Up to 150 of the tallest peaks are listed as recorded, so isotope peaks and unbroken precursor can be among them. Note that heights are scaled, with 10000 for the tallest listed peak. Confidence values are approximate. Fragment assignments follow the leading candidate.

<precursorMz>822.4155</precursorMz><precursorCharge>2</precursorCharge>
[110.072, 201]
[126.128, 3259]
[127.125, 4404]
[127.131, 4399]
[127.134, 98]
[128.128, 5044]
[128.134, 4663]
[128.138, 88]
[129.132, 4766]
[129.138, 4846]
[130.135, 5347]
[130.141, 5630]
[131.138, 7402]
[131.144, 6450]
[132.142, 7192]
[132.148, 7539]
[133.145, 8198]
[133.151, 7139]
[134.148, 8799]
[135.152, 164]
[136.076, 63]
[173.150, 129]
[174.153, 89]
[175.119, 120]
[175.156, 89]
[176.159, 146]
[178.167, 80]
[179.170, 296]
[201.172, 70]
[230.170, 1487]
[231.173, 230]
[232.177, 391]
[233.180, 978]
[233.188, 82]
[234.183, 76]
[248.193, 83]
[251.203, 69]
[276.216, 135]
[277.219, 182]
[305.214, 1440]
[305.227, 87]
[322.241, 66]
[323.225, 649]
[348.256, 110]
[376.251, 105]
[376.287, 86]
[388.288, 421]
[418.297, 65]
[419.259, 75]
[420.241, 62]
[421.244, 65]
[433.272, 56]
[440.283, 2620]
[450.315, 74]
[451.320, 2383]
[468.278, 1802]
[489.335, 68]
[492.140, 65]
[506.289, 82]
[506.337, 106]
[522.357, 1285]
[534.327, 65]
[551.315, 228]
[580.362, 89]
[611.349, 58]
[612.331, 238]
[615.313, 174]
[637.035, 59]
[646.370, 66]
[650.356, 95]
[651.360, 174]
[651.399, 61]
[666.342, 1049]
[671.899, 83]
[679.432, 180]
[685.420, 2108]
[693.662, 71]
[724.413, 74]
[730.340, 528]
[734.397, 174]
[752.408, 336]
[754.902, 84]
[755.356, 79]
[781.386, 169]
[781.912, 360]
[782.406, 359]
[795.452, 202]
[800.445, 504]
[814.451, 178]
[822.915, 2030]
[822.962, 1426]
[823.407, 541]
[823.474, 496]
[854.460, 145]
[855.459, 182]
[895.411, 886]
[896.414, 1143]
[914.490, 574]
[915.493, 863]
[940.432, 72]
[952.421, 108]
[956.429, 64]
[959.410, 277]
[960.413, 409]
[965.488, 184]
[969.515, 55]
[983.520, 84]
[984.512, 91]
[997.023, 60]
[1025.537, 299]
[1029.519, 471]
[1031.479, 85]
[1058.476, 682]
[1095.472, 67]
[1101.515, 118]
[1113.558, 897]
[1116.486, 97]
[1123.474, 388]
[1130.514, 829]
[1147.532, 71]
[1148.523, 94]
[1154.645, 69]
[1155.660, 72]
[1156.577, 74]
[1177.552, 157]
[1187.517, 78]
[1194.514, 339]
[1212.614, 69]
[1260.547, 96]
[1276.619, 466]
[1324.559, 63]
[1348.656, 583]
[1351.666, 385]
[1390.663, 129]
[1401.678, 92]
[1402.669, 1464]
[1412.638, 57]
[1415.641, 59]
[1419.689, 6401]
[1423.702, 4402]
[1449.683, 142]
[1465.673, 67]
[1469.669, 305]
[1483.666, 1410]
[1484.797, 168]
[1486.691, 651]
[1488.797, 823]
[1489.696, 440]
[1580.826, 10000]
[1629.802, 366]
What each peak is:
126.128	reporter
127.125	reporter
127.131	reporter
127.134	reporter
128.128	reporter
128.134	reporter
128.138	reporter
129.132	reporter
129.138	reporter
130.135	reporter
130.141	reporter
131.138	reporter
131.144	reporter
132.142	reporter
132.148	reporter
133.145	reporter
133.151	reporter
134.148	reporter
135.152	reporter
136.076	Y immonium
305.214	intact tag
440.283	a1
451.320	y1
468.278	b1
492.140	M(ox)DND internal
522.357	y2
551.315	b2-CH4SO
615.313	b2
666.342	b3-CH4SO
685.420	y3
730.340	b3
800.445	y4
895.411	b5-CH4SO
914.490	y5
959.410	b5
1029.519	y6
1058.476	b6-CH4SO
Proposed sequence: (tmtpro)-YM(ox)DNDYAK(tmtpro) (prob. 0.99)
Mods: a TMTpro tag on the N-terminus, oxidation on M2 and a TMTpro tag on K8 | Bond coverage: 7 of 7 | From protein: Gamma-soluble NSF attachment protein (NAPG, A0A9F2R1Z5) | Location: 261-268 | Observed mass: 1642.816 Da

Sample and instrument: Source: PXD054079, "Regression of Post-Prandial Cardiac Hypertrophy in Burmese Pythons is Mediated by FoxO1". Sample organism: Python bivittatus. Sample conditions: material: heart ventricle tissue; mixed: pooled feeding timepoints (TMT multiplex). The proteins had been digested by trypsin. Instrument: Q Exactive HF-X. Fragments with a clear isotope pattern were recalculated as singly charged ions.